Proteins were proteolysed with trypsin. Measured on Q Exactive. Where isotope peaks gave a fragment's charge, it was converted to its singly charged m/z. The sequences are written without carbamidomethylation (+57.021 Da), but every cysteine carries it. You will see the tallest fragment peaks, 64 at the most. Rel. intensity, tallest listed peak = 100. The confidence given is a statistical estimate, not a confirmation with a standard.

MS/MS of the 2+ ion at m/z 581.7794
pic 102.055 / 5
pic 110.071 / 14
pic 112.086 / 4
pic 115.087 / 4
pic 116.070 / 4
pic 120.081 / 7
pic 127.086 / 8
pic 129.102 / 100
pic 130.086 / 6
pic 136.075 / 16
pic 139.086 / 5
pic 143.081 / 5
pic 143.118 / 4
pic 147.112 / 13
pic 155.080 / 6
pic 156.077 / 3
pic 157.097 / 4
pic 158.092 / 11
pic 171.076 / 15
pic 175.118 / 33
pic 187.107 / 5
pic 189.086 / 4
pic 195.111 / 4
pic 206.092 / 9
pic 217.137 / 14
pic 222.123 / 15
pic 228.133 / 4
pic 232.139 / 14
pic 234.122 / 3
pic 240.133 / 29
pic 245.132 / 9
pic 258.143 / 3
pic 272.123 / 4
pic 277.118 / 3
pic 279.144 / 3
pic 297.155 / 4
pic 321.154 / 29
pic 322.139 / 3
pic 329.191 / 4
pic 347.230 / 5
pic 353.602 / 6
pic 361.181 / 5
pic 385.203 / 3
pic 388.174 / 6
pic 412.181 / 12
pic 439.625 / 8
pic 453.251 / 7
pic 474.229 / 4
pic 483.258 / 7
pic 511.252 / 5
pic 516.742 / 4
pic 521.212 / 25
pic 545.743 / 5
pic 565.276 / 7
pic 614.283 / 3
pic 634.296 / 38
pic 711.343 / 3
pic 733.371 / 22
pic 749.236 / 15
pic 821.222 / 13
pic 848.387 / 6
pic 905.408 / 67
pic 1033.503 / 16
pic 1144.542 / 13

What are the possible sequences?
#1 EKGDVICEGR - confident

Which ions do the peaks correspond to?
y8+ at 905.408; y5+ at 634.296; y1+ at 175.118; b2-H2O+ at 240.133; y4+ at 521.212; y6+ at 733.371; y9+ at 1033.503; y2+ at 232.139; b4-H2O+ at 412.181; y1-NH3+ at 158.092; y7+ at 848.387; y3+ at 361.181; a1+ at 102.055; b5-H2O+ at 511.252; int(GDV) at 272.123; b3-H2O+ at 297.155; immonium R-NH3 at 112.086; b2+ at 258.143; int(GDVI) at 385.203

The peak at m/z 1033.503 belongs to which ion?
Peak m/z 1033.503 -> y9+: the last 9 residues (KGDVICEGR), charge 1+.

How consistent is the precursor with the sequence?
Referenced to the computed m/z of 581.7797, the error is -0.5 ppm.

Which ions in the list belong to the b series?
b2.